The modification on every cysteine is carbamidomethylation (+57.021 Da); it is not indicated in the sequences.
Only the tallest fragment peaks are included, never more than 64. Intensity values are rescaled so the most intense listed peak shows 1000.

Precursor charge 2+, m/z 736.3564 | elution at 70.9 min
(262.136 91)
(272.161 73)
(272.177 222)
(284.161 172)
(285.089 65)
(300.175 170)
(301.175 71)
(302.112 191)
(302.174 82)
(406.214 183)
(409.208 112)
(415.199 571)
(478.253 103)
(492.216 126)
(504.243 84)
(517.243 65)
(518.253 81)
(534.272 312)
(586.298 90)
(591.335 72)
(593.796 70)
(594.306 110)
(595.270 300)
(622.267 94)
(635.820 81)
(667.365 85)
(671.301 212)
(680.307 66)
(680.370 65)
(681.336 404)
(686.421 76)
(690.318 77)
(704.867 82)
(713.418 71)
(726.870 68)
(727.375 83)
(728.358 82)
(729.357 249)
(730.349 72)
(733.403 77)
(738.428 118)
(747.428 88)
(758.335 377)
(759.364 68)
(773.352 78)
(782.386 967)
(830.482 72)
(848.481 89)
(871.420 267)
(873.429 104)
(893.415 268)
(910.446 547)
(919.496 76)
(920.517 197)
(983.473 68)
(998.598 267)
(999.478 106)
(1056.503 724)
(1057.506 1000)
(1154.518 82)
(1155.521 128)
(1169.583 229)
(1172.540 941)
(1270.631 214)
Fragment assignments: 406.214 y3 +CVK | 534.272 y4 +Q | 681.336 y5 +F | 782.386 y6 +T | 910.446 y7 +Q | 1057.506 y8 +F | 1172.540 y9 +D | 300.175 b2 +LW | 415.199 b3 +D | 690.318 b5 +FQ | 517.243 y4-17 | 893.415 y7-17 | 1154.518 y9-18 | 1155.521 y9-17 | 671.301 y10-17^2 | 773.352 b6-18 | 272.177 a2 | 302.112 internal WD
Proposed sequence: LWDFQTFQCVK (confidence 0.99)
PTMs: only the fixed ones; Elemental formula: C69H98N16O18S; Theoretical neutral mass: 1470.6966 Da; Precursor mass error: +1.1 ppm; Share of listed intensity explained: 52%; Bond coverage: 7 of 10; Observed mass: 1470.698 Da; Stretches of unproven order: L1-W2, C9-K11

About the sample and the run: The sample material stems from Adineta vaga. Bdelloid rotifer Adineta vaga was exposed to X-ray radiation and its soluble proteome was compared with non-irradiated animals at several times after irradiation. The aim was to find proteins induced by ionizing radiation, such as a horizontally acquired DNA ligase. Conditions of this sample: material: whole animal soluble protein extract. Proteins were digested with trypsin. Spectra were acquired on timsTOF Pro.